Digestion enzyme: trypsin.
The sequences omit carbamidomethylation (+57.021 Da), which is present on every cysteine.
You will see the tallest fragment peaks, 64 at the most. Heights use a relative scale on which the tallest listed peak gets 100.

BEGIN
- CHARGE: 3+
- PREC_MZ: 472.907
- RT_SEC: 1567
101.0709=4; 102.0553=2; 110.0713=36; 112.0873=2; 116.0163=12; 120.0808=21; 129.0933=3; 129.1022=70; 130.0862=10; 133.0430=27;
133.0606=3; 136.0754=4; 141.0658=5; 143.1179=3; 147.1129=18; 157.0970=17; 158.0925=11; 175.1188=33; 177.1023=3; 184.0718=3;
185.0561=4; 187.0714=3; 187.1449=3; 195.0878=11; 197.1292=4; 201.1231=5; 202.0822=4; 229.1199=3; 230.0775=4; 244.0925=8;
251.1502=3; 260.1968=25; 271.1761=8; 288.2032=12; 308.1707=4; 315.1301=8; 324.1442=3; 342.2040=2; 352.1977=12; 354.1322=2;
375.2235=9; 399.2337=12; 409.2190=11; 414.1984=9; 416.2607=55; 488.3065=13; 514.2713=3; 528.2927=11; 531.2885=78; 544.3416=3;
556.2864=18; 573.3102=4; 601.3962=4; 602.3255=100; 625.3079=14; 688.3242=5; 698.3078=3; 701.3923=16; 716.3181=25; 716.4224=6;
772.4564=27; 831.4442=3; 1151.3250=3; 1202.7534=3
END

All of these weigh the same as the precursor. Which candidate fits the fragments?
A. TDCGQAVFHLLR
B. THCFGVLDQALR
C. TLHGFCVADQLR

(C)

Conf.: 0.99
Peak annotations: y1 175.1188, y2 288.2032, y3 416.2607, y4 531.2885, y5 602.3255, y6 701.3923, b3 352.1977, b4 409.2190, b5 556.2864, b6 716.3181, y1-17 158.0925, y2-17 271.1761, y3-17 399.2337, b2-18 197.1292, b6-18 698.3078, a2 187.1449, a5 528.2927, a6 688.3242, internal AD 187.0714, internal HG 195.0878, internal DQ 244.0925, internal LH 251.1502, internal LHG 308.1707, internal ADQ 315.1301, internal VADQ 414.1984, Imm-Q 101.0709, Imm-H 110.0713, Imm-R-17 112.0873, Imm-F 120.0808, Imm-C(cam) 133.0430